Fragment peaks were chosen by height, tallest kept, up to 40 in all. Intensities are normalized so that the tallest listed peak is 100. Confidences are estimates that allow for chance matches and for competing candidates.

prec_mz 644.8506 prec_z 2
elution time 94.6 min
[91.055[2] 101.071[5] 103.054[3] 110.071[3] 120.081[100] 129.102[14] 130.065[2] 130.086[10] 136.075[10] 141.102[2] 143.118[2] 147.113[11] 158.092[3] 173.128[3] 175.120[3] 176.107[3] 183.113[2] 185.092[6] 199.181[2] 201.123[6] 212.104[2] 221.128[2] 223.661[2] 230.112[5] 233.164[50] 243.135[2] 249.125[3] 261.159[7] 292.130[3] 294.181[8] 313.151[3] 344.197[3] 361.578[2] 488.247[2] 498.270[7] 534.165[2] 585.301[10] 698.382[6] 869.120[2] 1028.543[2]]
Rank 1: IFTTQLSGFFK
Certainty: 0.99
Modifications: none | Chemical formula: C63H93N13O16 | Precursor error: +0.3 ppm | Explained intensity: 83% | Bond coverage: 6 of 10 | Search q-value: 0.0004 | Protein match: DUF2529 domain-containing protein (BG04_2171, A0A0B6APR6) | Protein positions: 4-14 | Organism: Priestia megaterium | Observed mass: 1287.687 Da
Marked peaks: [(147.11, "y1 +K"), (294.18, "y2 +F"), (498.27, "y4 +GF"), (585.30, "y5 +S"), (698.38, "y6 +L"), (1028.54, "y9 +TTQ"), (261.16, "b2 +IF"), (129.10, "y1-H2O"), (130.09, "y1-NH3"), (344.20, "b3-H2O"), (233.16, "a2"), (173.13, "int LS-CO"), (183.11, "int LS-H2O"), (201.12, "int LS"), (212.10, "int TQ-H2O"), (221.13, "int FT-CO"), (230.11, "int TQ"), (249.13, "int FT"), (292.13, "int SGF"), (101.07, "immonium Q"), (120.08, "immonium F")]

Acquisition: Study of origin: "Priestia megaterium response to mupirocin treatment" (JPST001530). Sample origin: Priestia megaterium NBRC 15308 = ATCC 14581. Sample details: strain: NBRC 15308 (ATCC 14581). Digestion was done with trypsin. Instrument used: Q Exactive.